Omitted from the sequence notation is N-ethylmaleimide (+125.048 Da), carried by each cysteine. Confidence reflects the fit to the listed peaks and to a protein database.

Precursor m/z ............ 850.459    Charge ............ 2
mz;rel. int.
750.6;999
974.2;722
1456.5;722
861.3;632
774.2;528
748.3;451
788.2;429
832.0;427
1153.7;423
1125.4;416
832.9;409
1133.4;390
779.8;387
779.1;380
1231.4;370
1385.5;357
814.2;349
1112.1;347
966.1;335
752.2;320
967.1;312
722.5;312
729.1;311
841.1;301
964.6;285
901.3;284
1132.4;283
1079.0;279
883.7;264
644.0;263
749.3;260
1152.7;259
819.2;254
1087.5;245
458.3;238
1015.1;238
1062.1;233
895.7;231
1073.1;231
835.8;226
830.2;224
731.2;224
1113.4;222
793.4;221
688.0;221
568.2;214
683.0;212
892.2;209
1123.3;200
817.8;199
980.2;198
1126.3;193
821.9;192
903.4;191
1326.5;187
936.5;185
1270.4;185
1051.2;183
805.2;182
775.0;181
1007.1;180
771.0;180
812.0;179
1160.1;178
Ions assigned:
m/z 458.3: y4
m/z 903.4: y7 +QMW
m/z 1132.4: y9 +DN
m/z 1231.4: y10 +V
m/z 568.2: b5
m/z 841.1: precursor-H2O++
Candidate peptides: {"LELIVDNQMWTLPK": "90%"}
Mods: none
Elemental formula: C78H126N18O22S
Calculated mass: 1698.9015 Da
Bonds covered: 4 of 13
Observed mass: 1698.903 Da
Order taken from the database: L1-I4, D6-N7, Q8-W10, T11-K14

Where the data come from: Digestion of the proteins employed trypsin. Note that the data were acquired on Orbitrap Fusion Lumos with CID fragmentation. Fragment masses are of low resolution, good to about 0.5 m/z.